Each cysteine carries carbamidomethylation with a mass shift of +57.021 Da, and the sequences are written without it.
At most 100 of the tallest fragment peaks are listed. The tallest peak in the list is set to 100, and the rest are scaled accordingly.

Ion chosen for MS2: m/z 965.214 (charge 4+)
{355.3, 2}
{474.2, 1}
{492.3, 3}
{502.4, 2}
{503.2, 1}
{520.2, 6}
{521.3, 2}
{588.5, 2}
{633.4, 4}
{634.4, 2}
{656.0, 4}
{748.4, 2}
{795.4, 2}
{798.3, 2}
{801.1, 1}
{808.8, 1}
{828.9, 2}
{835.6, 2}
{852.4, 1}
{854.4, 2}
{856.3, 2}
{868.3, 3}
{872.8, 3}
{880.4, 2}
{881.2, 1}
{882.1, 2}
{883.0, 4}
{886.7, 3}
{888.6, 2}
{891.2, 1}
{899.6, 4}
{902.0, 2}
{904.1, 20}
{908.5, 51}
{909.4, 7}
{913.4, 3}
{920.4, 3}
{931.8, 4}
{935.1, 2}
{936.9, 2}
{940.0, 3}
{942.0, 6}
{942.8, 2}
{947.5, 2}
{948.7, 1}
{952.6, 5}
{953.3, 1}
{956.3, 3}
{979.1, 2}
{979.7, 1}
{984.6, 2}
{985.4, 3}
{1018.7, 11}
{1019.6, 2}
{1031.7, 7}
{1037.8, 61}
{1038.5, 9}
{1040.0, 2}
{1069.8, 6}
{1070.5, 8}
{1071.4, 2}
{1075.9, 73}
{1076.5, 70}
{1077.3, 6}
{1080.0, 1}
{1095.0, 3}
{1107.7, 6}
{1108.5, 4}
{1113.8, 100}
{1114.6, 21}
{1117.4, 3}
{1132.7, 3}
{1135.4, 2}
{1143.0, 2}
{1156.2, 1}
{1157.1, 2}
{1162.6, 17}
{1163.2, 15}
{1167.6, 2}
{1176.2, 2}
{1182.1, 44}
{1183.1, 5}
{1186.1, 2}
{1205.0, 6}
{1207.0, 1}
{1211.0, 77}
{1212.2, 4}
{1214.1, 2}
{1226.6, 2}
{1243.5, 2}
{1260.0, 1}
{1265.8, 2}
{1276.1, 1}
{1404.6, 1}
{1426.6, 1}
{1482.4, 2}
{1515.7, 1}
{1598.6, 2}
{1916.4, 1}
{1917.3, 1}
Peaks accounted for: a5 (492.3), b5-H2O (502.4), b5 (520.2), b5 isotope (521.3), y5 (588.5), b6 (633.4), b6 isotope (634.4), y12^2+ (656.0), b7 (748.4), y25^3+ (904.1), y26^3+ (942.0), y9 (952.6), b19^2+ or y28^3+ (1018.7), y29^3+ (1037.8), b20^2+ or y30^3+ (1075.9), y31^3+ (1113.8), y21^2+ or y32^3+ (1162.6), y34^3+ (1211.0)
Hits:
1. DLSGFIDGTENAADEESRQNIAVDKETGGSYVITQK, 99%
PTMs: none | Molecular formula: C162H257N45O64 | Monoisotopic mass: 3856.8239 Da | Intensity explained: 49% | Bonds covered: 9 of 35 | Observed mass: 3856.827 Da

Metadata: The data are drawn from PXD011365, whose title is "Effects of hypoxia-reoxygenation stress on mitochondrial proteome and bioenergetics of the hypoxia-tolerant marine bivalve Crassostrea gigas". Derived from Magallana gigas. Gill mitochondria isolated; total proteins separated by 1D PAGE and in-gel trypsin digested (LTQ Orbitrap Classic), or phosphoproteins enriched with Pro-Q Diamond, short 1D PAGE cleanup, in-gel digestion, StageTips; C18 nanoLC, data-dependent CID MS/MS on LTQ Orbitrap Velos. Recorded for this sample: material: gill mitochondria; extract: phosphoprotein-enriched mitochondrial proteins. Peptides were produced with trypsin as the protease. Expect fragment mass errors of up to 0.5 m/z.